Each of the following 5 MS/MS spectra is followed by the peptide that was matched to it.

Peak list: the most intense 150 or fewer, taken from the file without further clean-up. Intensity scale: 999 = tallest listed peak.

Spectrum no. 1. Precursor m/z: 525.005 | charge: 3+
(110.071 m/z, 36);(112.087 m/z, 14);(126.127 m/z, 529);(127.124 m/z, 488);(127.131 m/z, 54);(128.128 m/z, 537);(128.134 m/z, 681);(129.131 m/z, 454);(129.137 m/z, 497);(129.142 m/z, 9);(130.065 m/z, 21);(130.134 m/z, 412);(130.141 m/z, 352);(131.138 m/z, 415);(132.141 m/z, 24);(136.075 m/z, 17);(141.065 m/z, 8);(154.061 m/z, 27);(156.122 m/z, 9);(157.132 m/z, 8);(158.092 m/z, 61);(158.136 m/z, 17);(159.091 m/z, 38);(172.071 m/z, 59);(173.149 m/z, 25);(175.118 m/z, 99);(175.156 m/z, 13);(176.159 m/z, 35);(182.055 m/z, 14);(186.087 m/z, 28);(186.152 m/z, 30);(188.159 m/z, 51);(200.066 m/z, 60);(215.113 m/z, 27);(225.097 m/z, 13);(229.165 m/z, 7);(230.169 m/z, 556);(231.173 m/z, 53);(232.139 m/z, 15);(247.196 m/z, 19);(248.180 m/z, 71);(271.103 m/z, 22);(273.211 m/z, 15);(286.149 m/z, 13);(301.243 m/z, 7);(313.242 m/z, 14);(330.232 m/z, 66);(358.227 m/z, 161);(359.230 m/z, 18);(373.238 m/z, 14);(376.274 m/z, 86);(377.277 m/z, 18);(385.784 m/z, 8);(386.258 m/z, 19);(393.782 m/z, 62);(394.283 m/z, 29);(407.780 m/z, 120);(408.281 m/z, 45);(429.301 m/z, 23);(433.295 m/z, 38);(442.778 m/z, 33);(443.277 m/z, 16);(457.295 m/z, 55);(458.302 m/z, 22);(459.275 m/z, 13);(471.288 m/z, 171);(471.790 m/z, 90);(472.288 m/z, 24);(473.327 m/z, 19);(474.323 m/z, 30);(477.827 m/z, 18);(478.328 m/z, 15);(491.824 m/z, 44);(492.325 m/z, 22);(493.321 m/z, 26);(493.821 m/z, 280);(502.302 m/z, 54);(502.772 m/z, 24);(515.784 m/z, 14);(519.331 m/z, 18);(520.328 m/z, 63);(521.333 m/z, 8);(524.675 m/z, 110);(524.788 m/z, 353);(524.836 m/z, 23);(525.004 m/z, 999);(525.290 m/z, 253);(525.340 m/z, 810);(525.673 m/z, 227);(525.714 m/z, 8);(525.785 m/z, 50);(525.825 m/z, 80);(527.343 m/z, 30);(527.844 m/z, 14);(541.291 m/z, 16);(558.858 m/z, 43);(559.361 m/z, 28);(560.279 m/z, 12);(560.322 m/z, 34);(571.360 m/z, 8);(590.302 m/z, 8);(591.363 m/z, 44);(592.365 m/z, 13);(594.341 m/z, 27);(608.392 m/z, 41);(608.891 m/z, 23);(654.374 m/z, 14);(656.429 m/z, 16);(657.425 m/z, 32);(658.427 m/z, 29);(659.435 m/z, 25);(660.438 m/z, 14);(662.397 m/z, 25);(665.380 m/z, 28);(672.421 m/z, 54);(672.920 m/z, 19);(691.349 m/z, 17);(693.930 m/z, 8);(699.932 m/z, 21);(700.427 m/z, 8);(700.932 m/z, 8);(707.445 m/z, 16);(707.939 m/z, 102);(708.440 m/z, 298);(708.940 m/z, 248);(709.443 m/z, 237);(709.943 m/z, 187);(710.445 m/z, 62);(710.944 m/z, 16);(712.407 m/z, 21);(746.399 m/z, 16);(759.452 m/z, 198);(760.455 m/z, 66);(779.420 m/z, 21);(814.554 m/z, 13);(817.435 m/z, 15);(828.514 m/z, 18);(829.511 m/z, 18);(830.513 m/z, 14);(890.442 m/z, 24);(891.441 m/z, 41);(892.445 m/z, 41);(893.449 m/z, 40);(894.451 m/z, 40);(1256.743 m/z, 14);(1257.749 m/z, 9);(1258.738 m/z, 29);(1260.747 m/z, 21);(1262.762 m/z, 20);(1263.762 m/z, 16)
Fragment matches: 376.274 [y1 +K(tmt)], 433.295 [y2 +G], 520.328 [y3 +S], 591.363 [y4 +A], 662.397 [y5 +A], 759.452 [y6 +P], 558.858 [y7²⁺ +K(tmt)], 608.392 [y8²⁺ +V], 358.227 [b1 +(tmt)-Q], 457.295 [b2 +V], 814.554 [b3 +K(tmt)], 407.780 [b3²⁺], 491.824 [b5²⁺ +PA], 527.343 [b6²⁺ +A], 330.232 [a1], 429.301 [a2], 519.331 [parent-NH3³⁺], 525.004 [parent³⁺], 230.169 [tag ion], 126.127 [reporter], 127.124 [reporter], 127.131 [reporter], 128.128 [reporter], 128.134 [reporter], 129.131 [reporter], 129.137 [reporter], 129.142 [reporter], 130.134 [reporter], 130.141 [reporter], 131.138 [reporter], 132.141 [reporter iso1], 231.173 [tag ion iso1], 359.230 [b1 iso1], 377.277 [y1 iso1], 408.281 [b3²⁺ iso1], 458.302 [b2 iso1], 492.325 [b5²⁺ iso1], 521.333 [y3 iso1], 525.340 [parent³⁺ iso1], 525.673 [parent³⁺ iso2], 527.844 [b6²⁺ iso1], 559.361 [y7²⁺ iso1], 592.365 [y4 iso1], 608.891 [y8²⁺ iso1], 760.455 [y6 iso1]
Likeliest peptide: (tmt)-QVK(tmt)PAASGK(tmt)
Chance of being right: 99%
Lower-ranked matches: n/a
Mods: a TMT 6/10/11-plex tag on the N-terminus, a TMT 6/10/11-plex tag on K3 and a TMT 6/10/11-plex tag on K9
Calculated monoisotopic mass: 1571.9968 Da
Bonds covered: 8 of 8
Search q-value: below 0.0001
Taxon: Mus musculus
Order not fixed by the main ion series: none

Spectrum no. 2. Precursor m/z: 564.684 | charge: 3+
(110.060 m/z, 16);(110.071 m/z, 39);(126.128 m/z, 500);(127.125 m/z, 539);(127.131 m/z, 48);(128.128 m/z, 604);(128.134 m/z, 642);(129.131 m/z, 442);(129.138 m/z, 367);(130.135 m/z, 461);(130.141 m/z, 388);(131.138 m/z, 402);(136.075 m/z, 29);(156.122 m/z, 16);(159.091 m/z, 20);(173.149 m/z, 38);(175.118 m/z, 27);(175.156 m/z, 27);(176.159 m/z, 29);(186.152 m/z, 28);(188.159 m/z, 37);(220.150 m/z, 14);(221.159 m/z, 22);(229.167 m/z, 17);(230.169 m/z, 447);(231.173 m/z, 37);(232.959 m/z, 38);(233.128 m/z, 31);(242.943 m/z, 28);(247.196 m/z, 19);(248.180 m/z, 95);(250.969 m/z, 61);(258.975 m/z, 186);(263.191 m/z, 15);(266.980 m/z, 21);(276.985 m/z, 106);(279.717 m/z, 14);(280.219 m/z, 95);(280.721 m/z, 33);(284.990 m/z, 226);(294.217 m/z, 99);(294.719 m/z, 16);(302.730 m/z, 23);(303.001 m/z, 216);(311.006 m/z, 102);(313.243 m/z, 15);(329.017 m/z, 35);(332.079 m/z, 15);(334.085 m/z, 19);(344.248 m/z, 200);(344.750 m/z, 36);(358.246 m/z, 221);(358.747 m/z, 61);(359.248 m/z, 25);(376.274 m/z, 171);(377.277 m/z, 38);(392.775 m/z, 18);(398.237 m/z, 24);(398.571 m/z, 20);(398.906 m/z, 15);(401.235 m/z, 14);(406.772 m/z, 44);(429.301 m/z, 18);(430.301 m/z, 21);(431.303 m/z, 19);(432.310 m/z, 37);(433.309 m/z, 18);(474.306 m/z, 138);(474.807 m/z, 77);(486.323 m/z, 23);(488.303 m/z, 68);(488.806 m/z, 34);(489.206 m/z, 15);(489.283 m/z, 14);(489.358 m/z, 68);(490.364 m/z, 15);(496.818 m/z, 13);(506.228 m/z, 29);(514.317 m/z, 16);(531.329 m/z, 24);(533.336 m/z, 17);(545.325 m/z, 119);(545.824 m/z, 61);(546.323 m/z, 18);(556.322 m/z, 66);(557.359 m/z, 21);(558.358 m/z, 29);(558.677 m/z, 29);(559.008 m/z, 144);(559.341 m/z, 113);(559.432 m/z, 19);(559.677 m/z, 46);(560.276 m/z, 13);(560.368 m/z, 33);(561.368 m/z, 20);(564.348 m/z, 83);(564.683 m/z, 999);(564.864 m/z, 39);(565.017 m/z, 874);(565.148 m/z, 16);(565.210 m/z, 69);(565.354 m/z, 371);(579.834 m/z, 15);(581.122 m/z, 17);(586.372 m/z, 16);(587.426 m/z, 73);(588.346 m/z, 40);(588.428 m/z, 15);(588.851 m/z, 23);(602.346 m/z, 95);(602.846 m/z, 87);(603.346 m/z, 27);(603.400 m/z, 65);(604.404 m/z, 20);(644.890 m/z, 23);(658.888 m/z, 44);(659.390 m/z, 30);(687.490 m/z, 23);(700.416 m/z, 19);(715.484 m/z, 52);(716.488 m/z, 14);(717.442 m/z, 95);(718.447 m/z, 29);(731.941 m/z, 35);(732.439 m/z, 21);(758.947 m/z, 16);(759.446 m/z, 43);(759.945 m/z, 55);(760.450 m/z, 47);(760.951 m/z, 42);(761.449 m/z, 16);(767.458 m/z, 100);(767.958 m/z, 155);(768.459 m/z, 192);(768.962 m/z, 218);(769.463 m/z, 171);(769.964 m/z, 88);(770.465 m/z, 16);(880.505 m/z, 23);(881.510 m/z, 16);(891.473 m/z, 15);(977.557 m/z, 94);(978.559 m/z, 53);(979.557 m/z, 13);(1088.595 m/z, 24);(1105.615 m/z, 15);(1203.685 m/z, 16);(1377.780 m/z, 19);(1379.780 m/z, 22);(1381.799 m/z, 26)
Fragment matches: 376.274 [y1 +K(tmt)], 489.358 [y2 +L], 603.400 [y3 +N], 717.442 [y4 +N], 880.505 [y5 +Y], 977.557 [y6 +P], 489.283 [y6²⁺], 1105.615 [y7 +Q], 587.426 [b1 +(tmt)-K(tmt)], 294.217 [b1²⁺], 715.484 [b2 +Q], 358.246 [b2²⁺], 406.772 [b3²⁺ +P], 488.303 [b4²⁺ +Y], 545.325 [b5²⁺ +N], 1203.685 [b6 +N], 602.346 [b6²⁺], 658.888 [b7²⁺ +L], 586.372 [y3-NH3], 700.416 [y4-NH3], 1088.595 [y7-NH3], 559.432 [a1], 687.490 [a2], 558.677 [parent-H2O³⁺], 559.008 [parent-NH3³⁺], 564.683 [parent³⁺], 489.206 [internal PYNN], 136.075 [Y immonium], 230.169 [tag ion], 126.128 [reporter], 127.125 [reporter], 127.131 [reporter], 128.128 [reporter], 128.134 [reporter], 129.131 [reporter], 129.138 [reporter], 130.135 [reporter], 130.141 [reporter], 131.138 [reporter], 231.173 [tag ion iso1], 294.719 [b1²⁺ iso1], 358.747 [b2²⁺ iso1], 359.248 [b2²⁺ iso2], 377.277 [y1 iso1], 488.806 [b4²⁺ iso1], 490.364 [y2 iso1], 545.824 [b5²⁺ iso1], 546.323 [b5²⁺ iso2], 559.341 [parent-NH3³⁺ iso1], 559.677 [parent-NH3³⁺ iso2], 565.017 [parent³⁺ iso1], 565.354 [parent³⁺ iso2], 588.428 [b1 iso1], 602.846 [b6²⁺ iso1], 603.346 [b6²⁺ iso2], 604.404 [y3 iso1], 659.390 [b7²⁺ iso1], 716.488 [b2 iso1], 718.447 [y4 iso1], 881.510 [y5 iso1], 978.559 [y6 iso1], 979.557 [y6 iso2]
Likeliest peptide: (tmt)-K(tmt)QPYNNLK(tmt)
Chance of being right: 99%
Lower-ranked matches: n/a
Mods: a TMT 6/10/11-plex tag on the N-terminus, a TMT 6/10/11-plex tag on K1 and a TMT 6/10/11-plex tag on K8
Calculated monoisotopic mass: 1691.0339 Da
Bonds covered: 7 of 7
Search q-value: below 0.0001
Taxon: Mus musculus
Order not fixed by the main ion series: none

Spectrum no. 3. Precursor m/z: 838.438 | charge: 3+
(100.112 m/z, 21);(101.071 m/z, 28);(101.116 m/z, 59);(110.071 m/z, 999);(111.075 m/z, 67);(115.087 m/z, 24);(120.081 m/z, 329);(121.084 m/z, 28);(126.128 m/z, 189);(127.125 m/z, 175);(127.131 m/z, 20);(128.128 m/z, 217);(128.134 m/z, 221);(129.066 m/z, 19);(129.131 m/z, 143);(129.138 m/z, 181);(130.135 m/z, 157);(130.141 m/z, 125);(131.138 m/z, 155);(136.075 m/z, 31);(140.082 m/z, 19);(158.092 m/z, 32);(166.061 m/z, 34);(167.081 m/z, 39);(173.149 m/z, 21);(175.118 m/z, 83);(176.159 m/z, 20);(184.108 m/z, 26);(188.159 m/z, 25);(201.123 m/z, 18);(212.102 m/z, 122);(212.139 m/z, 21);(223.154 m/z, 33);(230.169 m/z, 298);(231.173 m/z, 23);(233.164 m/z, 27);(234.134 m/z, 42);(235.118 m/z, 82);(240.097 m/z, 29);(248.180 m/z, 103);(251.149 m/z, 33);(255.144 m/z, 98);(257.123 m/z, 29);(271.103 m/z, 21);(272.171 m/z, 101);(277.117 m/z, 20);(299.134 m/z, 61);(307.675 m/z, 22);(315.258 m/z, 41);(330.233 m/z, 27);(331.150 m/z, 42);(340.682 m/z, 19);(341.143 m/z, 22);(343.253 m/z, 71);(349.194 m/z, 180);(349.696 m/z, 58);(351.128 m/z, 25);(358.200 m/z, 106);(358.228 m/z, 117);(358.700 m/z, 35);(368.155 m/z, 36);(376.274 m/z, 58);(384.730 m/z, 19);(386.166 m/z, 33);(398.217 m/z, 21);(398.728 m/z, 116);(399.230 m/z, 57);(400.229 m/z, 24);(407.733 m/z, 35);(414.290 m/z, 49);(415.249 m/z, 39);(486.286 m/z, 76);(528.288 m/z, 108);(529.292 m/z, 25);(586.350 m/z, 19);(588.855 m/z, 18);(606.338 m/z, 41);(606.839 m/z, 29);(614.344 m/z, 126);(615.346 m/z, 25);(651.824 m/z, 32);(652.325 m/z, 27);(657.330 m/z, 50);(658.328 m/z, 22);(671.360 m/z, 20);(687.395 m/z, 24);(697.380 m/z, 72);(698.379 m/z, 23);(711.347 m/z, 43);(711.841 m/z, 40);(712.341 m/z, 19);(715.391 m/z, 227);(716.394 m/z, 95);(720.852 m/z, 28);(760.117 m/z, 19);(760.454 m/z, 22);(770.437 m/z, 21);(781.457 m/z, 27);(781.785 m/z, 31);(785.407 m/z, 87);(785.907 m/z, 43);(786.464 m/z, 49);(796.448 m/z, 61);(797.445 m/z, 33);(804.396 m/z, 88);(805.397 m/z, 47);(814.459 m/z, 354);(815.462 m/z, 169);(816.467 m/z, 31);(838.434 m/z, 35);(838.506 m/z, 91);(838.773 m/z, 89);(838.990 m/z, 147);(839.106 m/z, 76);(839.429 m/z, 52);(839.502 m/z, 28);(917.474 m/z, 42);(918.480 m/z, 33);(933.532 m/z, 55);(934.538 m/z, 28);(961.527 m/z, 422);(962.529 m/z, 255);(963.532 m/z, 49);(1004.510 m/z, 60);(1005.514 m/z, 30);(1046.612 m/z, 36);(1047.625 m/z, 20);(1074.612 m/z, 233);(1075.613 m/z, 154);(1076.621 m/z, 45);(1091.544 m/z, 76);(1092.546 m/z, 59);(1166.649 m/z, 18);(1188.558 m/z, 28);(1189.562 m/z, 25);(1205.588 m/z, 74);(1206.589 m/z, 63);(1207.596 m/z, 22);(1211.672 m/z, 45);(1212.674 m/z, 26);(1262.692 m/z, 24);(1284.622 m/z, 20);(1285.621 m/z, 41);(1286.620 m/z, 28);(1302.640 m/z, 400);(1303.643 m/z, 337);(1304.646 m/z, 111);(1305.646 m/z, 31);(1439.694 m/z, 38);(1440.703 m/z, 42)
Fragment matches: 175.118 [y1 +R], 272.171 [y2 +P], 528.288 [y4 +QQ], 657.330 [y5 +E], 804.396 [y6 +F], 917.474 [y7 +L], 1004.510 [y8 +S], 1091.544 [y9 +S], 1205.588 [y10 +N], 1302.640 [y11 +P], 651.824 [y11²⁺], 1439.694 [y12 +H], 358.228 [b1 +(tmt)-Q], 486.286 [b2 +Q], 614.344 [b3 +Q], 715.391 [b4 +T], 814.459 [b5 +V], 961.527 [b6 +F], 1074.612 [b7 +I], 1211.672 [b8 +H], 606.338 [b8²⁺], 158.092 [y1-NH3], 255.144 [y2-NH3], 1188.558 [y10-NH3], 1284.622 [y11-H2O], 1285.621 [y11-NH3], 711.347 [y12-H2O²⁺], 697.380 [b4-H2O], 796.448 [b5-H2O], 330.233 [a1], 586.350 [a3], 687.395 [a4], 786.464 [a5], 933.532 [a6], 1046.612 [a7], 838.434 [parent³⁺], 184.108 [internal PN-CO], 201.123 [internal TV], 212.102 [internal PN], 223.154 [internal IH-CO], 235.118 [internal HP], 251.149 [internal IH], 257.123 [internal QQ], 277.117 [internal FE], 299.134 [internal PNS], 368.155 [internal EQQ-H2O], 386.166 [internal EQQ], 398.217 [internal FIH], 101.071 [Q immonium], 110.071 [H immonium], 120.081 [F immonium], 230.169 [tag ion], 126.128 [reporter], 127.125 [reporter], 127.131 [reporter], 128.128 [reporter], 128.134 [reporter], 129.131 [reporter], 129.138 [reporter], 130.135 [reporter], 130.141 [reporter], 131.138 [reporter], 111.075 [H immonium iso1], 121.084 [F immonium iso1], 231.173 [tag ion iso1], 529.292 [y4 iso1], 606.839 [b8²⁺ iso1], 615.346 [b3 iso1], 652.325 [y11²⁺ iso1], 658.328 [y5 iso1], 698.379 [b4-H2O iso1], 716.394 [b4 iso1], 797.445 [b5-H2O iso1], 805.397 [y6 iso1], 815.462 [b5 iso1], 816.467 [b5 iso2], 838.773 [parent³⁺ iso1], 839.106 [parent³⁺ iso2], 918.480 [y7 iso1], 934.538 [a6 iso1], 962.529 [b6 iso1], 963.532 [b6 iso2], 1005.514 [y8 iso1], 1047.625 [a7 iso1], 1075.613 [b7 iso1], 1076.621 [b7 iso2], 1092.546 [y9 iso1], 1189.562 [y10-NH3 iso1], 1206.589 [y10 iso1], 1207.596 [y10 iso2], 1212.674 [b8 iso1], 1286.620 [y11-NH3 iso1], 1303.643 [y11 iso1], 1304.646 [y11 iso2], 1305.646 [y11 iso3], 1440.703 [y12 iso1]
Likeliest peptide: (tmt)-QQQTVFIHPNSSLFEQQPR
Chance of being right: 99%
Lower-ranked matches: n/a
Mods: a TMT 6/10/11-plex tag on the N-terminus
Calculated monoisotopic mass: 2512.3026 Da
Bonds covered: 17 of 18
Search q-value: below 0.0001
Order not fixed by the main ion series: none

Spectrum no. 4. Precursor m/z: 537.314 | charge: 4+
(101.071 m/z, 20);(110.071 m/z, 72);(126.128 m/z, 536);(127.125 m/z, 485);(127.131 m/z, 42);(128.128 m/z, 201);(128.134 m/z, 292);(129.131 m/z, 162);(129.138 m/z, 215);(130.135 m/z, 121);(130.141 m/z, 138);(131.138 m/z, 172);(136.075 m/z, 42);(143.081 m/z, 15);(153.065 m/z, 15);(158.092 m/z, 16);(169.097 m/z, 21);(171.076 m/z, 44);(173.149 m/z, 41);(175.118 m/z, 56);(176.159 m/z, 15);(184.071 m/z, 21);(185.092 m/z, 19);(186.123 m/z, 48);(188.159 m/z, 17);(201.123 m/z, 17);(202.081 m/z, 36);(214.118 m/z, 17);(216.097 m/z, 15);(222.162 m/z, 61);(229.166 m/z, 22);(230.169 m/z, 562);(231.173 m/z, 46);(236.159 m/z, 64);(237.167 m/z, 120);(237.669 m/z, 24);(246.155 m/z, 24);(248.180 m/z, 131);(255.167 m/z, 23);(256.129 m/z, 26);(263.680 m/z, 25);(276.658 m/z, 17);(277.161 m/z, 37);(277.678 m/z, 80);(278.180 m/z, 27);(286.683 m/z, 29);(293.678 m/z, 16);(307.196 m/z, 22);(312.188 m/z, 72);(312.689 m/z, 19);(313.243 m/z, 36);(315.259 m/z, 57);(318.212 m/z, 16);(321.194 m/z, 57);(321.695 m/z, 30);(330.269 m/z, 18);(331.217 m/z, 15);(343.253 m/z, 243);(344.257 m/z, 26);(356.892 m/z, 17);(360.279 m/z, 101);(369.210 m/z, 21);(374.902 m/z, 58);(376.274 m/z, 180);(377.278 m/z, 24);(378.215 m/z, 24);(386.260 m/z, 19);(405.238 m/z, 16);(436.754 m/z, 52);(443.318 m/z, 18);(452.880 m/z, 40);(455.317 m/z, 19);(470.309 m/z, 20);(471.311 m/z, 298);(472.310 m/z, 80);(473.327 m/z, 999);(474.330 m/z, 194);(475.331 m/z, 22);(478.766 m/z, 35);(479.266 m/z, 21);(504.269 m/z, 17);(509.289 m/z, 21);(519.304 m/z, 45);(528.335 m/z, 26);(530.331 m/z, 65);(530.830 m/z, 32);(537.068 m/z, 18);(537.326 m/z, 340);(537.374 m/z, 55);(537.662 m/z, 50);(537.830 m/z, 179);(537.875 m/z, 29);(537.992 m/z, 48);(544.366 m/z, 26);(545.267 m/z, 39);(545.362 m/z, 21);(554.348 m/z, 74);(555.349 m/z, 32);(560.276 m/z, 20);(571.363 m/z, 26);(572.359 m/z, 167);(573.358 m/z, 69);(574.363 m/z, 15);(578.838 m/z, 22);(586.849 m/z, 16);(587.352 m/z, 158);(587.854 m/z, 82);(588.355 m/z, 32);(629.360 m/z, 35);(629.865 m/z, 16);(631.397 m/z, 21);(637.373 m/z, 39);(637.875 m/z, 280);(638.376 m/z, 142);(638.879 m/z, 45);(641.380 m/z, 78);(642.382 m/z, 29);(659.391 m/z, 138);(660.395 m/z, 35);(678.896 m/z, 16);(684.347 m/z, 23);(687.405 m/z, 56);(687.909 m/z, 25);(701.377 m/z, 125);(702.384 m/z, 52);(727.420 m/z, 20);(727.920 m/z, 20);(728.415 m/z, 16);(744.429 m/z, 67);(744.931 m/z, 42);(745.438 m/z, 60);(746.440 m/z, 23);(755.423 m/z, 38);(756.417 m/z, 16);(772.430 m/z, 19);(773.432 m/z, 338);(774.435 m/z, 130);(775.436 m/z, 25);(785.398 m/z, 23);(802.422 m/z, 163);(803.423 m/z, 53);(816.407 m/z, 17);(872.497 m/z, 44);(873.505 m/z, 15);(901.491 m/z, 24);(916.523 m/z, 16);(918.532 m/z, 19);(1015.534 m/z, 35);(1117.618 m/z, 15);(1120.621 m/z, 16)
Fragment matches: 376.274 [y1 +K(tmt)], 473.327 [y2 +P], 237.167 [y2²⁺], 530.331 [y5²⁺ +K(tmt)ND], 587.352 [y6²⁺ +N], 637.875 [y7²⁺ +T], 687.405 [y8²⁺ +V], 744.429 [y9²⁺ +N], 343.253 [b1 +(tmt)-I], 471.311 [b2 +Q], 572.359 [b3 +T], 659.391 [b4 +S], 773.432 [b5 +N], 872.497 [b6 +V], 455.317 [y2-H2O], 578.838 [y6-NH3²⁺], 629.360 [y7-NH3²⁺], 678.896 [y8-NH3²⁺], 554.348 [b3-H2O], 641.380 [b4-H2O], 755.423 [b5-H2O], 315.259 [a1], 443.318 [a2], 544.366 [a3], 631.397 [a4], 745.438 [a5], 184.071 [internal SN-H2O], 186.123 [internal NV-CO], 201.123 [internal VT], 202.081 [internal SN], 214.118 [internal NV], 216.097 [internal TN], 472.310 [internal NK(tmt)], 573.358 [internal TNK(tmt)], 701.377 [internal NK(tmt)ND], 101.071 [Q immonium], 230.169 [tag ion], 126.128 [reporter], 127.125 [reporter], 127.131 [reporter], 128.128 [reporter], 128.134 [reporter], 129.131 [reporter], 129.138 [reporter], 130.135 [reporter], 130.141 [reporter], 131.138 [reporter], 231.173 [tag ion iso1], 237.669 [y2²⁺ iso1], 344.257 [b1 iso1], 377.278 [y1 iso1], 474.330 [y2 iso1], 475.331 [y2 iso2], 530.830 [y5²⁺ iso1], 555.349 [b3-H2O iso1], 574.363 [internal TNK(tmt) iso1], 587.854 [y6²⁺ iso1], 588.355 [y6²⁺ iso2], 629.865 [y7-NH3²⁺ iso1], 638.376 [y7²⁺ iso1], 638.879 [y7²⁺ iso2], 642.382 [b4-H2O iso1], 660.395 [b4 iso1], 687.909 [y8²⁺ iso1], 702.384 [internal NK(tmt)ND iso1], 744.931 [y9²⁺ iso1], 746.440 [a5 iso1], 774.435 [b5 iso1], 775.436 [b5 iso2], 873.505 [b6 iso1]
Likeliest peptide: (tmt)-IQTSNVTNK(tmt)NDPK(tmt)
Chance of being right: 99%
Lower-ranked matches: n/a
Mods: a TMT 6/10/11-plex tag on the N-terminus, a TMT 6/10/11-plex tag on K9 and a TMT 6/10/11-plex tag on K13
Calculated monoisotopic mass: 2145.2362 Da
Bonds covered: 10 of 12
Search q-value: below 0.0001
Taxon: Mus musculus
Order not fixed by the main ion series: K9-D11

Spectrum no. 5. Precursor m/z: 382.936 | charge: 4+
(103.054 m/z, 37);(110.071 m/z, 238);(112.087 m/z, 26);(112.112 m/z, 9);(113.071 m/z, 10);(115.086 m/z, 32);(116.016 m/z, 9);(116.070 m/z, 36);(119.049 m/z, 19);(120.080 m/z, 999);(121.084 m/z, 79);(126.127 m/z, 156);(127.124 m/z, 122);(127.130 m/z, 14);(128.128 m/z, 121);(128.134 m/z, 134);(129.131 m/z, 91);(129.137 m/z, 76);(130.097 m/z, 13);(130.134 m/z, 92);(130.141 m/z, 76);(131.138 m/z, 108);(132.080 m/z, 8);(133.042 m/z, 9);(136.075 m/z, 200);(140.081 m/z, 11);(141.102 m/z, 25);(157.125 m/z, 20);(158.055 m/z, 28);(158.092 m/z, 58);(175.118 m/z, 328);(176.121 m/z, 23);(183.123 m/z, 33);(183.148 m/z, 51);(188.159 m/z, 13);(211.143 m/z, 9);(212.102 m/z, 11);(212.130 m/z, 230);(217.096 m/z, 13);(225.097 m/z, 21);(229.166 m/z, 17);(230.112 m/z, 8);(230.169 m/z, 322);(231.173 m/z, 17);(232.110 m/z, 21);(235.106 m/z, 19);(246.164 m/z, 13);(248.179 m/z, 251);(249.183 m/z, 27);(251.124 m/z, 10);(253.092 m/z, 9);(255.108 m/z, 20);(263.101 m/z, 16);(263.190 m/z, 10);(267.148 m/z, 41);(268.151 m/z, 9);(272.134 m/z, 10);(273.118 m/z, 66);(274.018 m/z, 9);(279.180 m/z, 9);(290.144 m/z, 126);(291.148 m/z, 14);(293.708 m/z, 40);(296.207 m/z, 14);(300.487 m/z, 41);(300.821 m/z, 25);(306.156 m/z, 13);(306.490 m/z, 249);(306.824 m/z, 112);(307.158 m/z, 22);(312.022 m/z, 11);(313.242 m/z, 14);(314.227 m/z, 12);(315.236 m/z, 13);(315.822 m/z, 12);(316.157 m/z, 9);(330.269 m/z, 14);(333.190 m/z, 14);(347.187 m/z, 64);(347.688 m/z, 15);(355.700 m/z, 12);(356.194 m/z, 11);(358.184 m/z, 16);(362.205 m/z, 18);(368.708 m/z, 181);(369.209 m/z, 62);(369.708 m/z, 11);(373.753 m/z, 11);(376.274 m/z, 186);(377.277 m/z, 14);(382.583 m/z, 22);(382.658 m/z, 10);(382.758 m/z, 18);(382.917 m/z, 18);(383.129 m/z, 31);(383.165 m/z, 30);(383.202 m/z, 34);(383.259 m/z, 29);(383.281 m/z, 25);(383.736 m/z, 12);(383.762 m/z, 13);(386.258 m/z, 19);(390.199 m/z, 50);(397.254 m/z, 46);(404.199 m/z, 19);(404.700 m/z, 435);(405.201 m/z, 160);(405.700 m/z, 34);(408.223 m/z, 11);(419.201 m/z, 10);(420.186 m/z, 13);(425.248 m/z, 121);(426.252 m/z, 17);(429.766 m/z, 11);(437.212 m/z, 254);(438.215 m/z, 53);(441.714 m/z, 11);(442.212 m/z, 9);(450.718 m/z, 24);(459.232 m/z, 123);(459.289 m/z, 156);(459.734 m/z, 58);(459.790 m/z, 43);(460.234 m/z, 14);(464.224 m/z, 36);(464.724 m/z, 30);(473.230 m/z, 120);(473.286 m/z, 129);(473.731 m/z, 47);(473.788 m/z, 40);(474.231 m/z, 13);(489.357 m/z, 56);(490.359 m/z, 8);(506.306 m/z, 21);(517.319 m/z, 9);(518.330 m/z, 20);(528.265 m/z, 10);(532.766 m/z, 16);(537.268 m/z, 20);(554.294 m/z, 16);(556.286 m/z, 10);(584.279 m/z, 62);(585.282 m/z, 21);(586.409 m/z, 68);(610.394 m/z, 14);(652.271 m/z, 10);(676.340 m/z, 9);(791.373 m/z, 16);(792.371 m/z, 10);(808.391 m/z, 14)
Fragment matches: 175.118 [y1 +R], 290.144 [y2 +D], 437.212 [y3 +F], 584.279 [y4 +F], 390.199 [b1 +(tmt)-C(cam)], 537.268 [b2 +F], 347.187 [b3²⁺ +R], 808.391 [b4 +D], 404.700 [b4²⁺], 473.230 [b5²⁺ +H], 315.822 [b5³⁺], 158.092 [y1-NH3], 272.134 [y2-H2O], 273.118 [y2-NH3], 419.201 [y3-H2O], 420.186 [y3-NH3], 676.340 [b3-NH3], 791.373 [b4-NH3], 464.224 [b5-H2O²⁺], 362.205 [a1], 225.097 [internal DH-CO], 235.106 [internal FD-CO], 253.092 [internal DH], 263.101 [internal FD], 110.071 [H immonium], 112.087 [R-NH3 immonium], 120.080 [F immonium], 133.042 [C(cam) immonium], 230.169 [tag ion], 126.127 [reporter], 127.124 [reporter], 127.130 [reporter], 128.128 [reporter], 128.134 [reporter], 129.131 [reporter], 129.137 [reporter], 130.134 [reporter], 130.141 [reporter], 131.138 [reporter], 121.084 [F immonium iso1], 176.121 [y1 iso1], 231.173 [tag ion iso1], 291.148 [y2 iso1], 316.157 [b5³⁺ iso1], 347.688 [b3²⁺ iso1], 405.201 [b4²⁺ iso1], 405.700 [b4²⁺ iso2], 438.215 [y3 iso1], 464.724 [b5-H2O²⁺ iso1], 473.731 [b5²⁺ iso1], 474.231 [b5²⁺ iso2], 585.282 [y4 iso1], 792.371 [b4-NH3 iso1]
Likeliest peptide: (tmt)-C(cam)FRDHFFDR
Chance of being right: 99%
Lower-ranked matches: n/a
Mods: a TMT 6/10/11-plex tag on the N-terminus and carbamidomethylation on C1
Calculated monoisotopic mass: 1527.7244 Da
Bonds covered: 8 of 8
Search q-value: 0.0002
Taxon: Mus musculus
Order not fixed by the main ion series: none

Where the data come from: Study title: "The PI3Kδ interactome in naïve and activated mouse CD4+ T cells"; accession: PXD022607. The sample analysed here came from Mus musculus. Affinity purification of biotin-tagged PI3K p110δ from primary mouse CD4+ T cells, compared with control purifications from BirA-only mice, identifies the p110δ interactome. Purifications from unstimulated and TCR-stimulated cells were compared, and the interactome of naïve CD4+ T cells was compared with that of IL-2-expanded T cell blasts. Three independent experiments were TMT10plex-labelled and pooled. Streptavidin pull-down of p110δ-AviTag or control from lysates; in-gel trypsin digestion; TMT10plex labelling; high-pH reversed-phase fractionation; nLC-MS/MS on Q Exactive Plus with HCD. The peptides come from proteins digested with trypsin. Which instrument and fragmentation? Q Exactive Plus and HCD.